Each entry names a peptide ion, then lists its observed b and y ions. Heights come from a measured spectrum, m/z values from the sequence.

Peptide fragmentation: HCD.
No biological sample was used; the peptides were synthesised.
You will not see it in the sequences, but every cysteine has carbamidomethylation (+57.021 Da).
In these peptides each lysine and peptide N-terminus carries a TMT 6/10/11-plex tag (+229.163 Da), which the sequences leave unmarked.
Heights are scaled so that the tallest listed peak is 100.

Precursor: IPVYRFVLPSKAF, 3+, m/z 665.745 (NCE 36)
166.086, 1.00 y1+
343.254, 64.99 b1+
389.737, 9.00 y5++
429.774, 15.00 b5++
446.279, 1.00 y6++
503.308, 3.00 b6++
539.375, 11.00 b3+
552.842, 7.00 b7++
594.381, 3.00 y3+
609.384, 10.00 b8++
647.398, 2.00 y9++
681.413, 5.00 y4+
701.426, 1.00 b10++
702.439, 3.00 b4+
728.929, 1.00 y10++
778.466, 41.99 y5+
826.990, 100.00 y12++
891.550, 8.00 y6+
990.619, 4.00 y7+
1137.687, 5.00 y8+
1217.761, 2.00 b8+

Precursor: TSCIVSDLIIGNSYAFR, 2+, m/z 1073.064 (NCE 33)
175.119, 66.65 y1+
331.218, 66.65 b1+
418.250, 33.33 b2+
578.281, 100.00 b3+
691.365, 100.00 b4+
790.433, 66.65 b5+
814.384, 66.65 y7+
927.468, 33.33 y8+
992.492, 100.00 b7+
1105.576, 33.33 b8+
1153.636, 66.65 y10+
1218.660, 33.33 b9+
1355.695, 33.33 y12+

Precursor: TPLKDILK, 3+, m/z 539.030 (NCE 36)
331.218, 39.99 b1+
376.276, 17.00 y1+
449.810, 6.00 b4++
489.360, 17.00 y2+
507.323, 58.01 b5++
537.868, 7.00 y5++
541.355, 3.00 b3+
563.865, 13.00 b6++
594.410, 3.00 y6++
602.444, 31.01 y3+
620.407, 10.00 b7++
642.936, 100.00 y7++
717.471, 11.00 y4+
1013.640, 2.00 b5+
1126.724, 5.00 b6+

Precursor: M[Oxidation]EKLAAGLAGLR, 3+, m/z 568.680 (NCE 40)
175.119, 100.00 y1+
288.203, 4.00 y2+
329.206, 2.00 y7++
345.224, 8.00 y3+
377.206, 3.00 b1+
416.262, 12.00 y4+
432.257, 5.00 b3++
488.799, 4.00 b4++
506.248, 2.00 b2+
524.317, 11.00 b5++
529.346, 5.00 y5+
559.836, 4.00 b6++
586.367, 23.00 y6+
588.347, 23.00 b7++
599.895, 35.01 y10++
644.889, 9.00 b8++
657.404, 33.01 y7+
664.417, 45.00 y11++
680.407, 6.00 b9++
708.918, 6.00 b10++
728.441, 49.00 y8+
765.460, 4.00 b11++
841.525, 29.00 y9+

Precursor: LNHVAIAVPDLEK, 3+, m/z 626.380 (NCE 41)
297.682, 73.00 b3++
343.254, 4.00 b1+
347.216, 64.01 b4++
376.276, 27.00 y1+
382.734, 100.00 b5++
415.745, 3.00 y5++
439.276, 13.00 b6++
457.297, 29.00 b2+
474.795, 4.00 b7++
505.318, 18.01 y2+
594.356, 72.02 b3+
618.402, 29.00 y3+
693.424, 12.00 b4+
733.429, 18.01 y4+
764.462, 17.00 b5+
830.482, 48.00 y5+
877.546, 7.00 b6+
929.551, 3.00 y6+
948.583, 7.00 b7+
1000.588, 2.00 y7+
1047.651, 1.00 b8+

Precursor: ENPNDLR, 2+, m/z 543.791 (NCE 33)
175.119, 8.00 y1+
288.203, 100.00 y2+
359.213, 6.00 b1+
473.256, 9.00 b2+
614.326, 3.00 y5+
684.351, 2.00 b4+
728.369, 3.00 y6+
799.378, 74.02 b5+
912.462, 3.00 b6+

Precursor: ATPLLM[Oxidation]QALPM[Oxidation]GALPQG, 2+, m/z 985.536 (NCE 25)
204.098, 4.00 y2+
301.151, 100.00 y3+
402.255, 3.00 b2+
414.235, 9.00 y4+
612.392, 1.00 b4+
725.476, 4.00 b5+
786.381, 31.01 y8+
872.511, 3.00 b6+
899.466, 2.00 y9+
1000.570, 3.00 b7+
1071.607, 9.00 b8+
1184.691, 70.02 b9+
1428.779, 2.00 b11+
1556.838, 4.00 b13+
1669.922, 21.00 b14+

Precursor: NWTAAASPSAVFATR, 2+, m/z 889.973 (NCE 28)
175.119, 37.01 y1+
344.213, 100.00 b1+
494.272, 17.00 y4+
530.292, 100.00 b2+
631.340, 77.98 b3+
702.377, 72.02 b4+
773.414, 100.00 b5+
844.451, 91.99 b6+
848.462, 79.98 y8+
931.484, 93.99 b7+
935.495, 79.00 y9+
1006.532, 70.02 y10+
1077.569, 83.01 y11+
1148.606, 93.02 y12+
1186.605, 16.00 b10+
1249.654, 77.00 y13+
1285.674, 23.00 b11+
1435.733, 42.99 y14+

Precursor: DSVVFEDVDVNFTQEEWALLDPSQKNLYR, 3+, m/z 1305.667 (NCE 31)
175.119, 4.00 y1+
345.197, 4.00 b1+
432.229, 3.00 b2+
461.787, 1.00 y5++
531.298, 8.00 b3+
565.309, 1.00 y4+
617.859, 100.00 y8++
630.366, 12.00 b4+
675.372, 4.00 y9++
731.914, 2.00 y10++
777.434, 5.00 b5+
788.456, 3.00 y11++
823.975, 2.00 y12++
906.477, 5.00 b6+
917.015, 4.00 y13++
981.536, 2.00 y14++
1021.504, 10.00 b7+
1120.572, 6.00 b8+
1234.711, 23.00 y8+
1334.668, 7.00 b10+
1340.700, 3.00 y20++
1349.737, 8.00 y9+
1447.748, 1.00 y22++
1448.711, 7.00 b11+
1462.822, 3.00 y10+
1575.906, 2.00 y11+
1595.779, 2.00 b12+
1646.943, 2.00 y12+

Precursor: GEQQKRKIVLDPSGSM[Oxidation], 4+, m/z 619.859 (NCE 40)
166.053, 32.01 y1+
253.085, 12.00 y2+
310.107, 2.00 y3+
416.234, 4.00 b2+
494.192, 3.00 y5+
514.994, 2.00 b7+++
515.308, 1.00 b5++
552.689, 2.00 b8+++
585.712, 9.00 b9+++
593.359, 1.00 b6++
623.406, 7.00 b10+++
661.749, 100.00 b11+++
694.100, 3.00 b12+++
723.110, 5.00 b13+++
742.118, 7.00 b14+++
771.128, 1.00 b15+++
878.064, 2.00 b9++
992.120, 4.00 b11++